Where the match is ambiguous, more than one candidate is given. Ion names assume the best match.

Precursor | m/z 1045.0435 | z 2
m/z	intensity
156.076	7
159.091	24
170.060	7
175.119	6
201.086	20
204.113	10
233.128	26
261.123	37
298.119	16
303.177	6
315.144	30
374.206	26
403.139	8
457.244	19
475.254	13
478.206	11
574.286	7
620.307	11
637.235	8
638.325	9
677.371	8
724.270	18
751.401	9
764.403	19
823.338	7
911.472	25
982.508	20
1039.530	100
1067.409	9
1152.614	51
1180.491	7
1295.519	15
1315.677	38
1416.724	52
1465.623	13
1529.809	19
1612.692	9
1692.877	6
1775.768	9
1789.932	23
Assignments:
175.12	y1
303.18	y2
677.37	y5
764.40	y6
911.47	y7
982.51	y8
1039.53	y9
1152.61	y10
1315.68	y11
1416.72	y12
1529.81	y13
1692.88	y14
1789.93	y15
201.09	b2
233.13	internal PY-CO
261.12	internal PY
374.21	internal PYL
475.25	internal PYLT
751.40	internal PYLTYL
First choice: EAVPYLTYLGAFSFQVQR (confident, 99%)
PTMs: none | Chemical formula: C99H145N23O27 | Calculated mass: 2088.0680 Da | Precursor error: +2.1 ppm | Share of listed intensity explained: 67% | Bond coverage: 14 of 17 | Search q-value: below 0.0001 | Protein: Spore peptidoglycan hydrolase (BATR1942_18690, A0ABN3ZFU9) | Species: Bacillus atrophaeus
Likely interfering peptide: WQYFGIDLDEVSSFSC(cam)H, 2+, precursor 1045.45. Ions: y1 156.08, b2 315.14, y3 403.14, b3 478.21, y5 637.24, y6 724.27, y7 823.34, y9 1067.41, y10 1180.49, y11 1295.52, y13 1465.62, y14 1612.69

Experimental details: Origin (species): Bacillus atrophaeus ATCC 9372. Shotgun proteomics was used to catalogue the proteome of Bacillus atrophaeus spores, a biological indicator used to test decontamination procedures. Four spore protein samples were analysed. Experimental condition: strain: ATCC 9372; material: spores; extract: SDS-PAGE single band, trypsin digest. The proteins were cleaved with trypsin. Mass spectrometer: Q Exactive HF.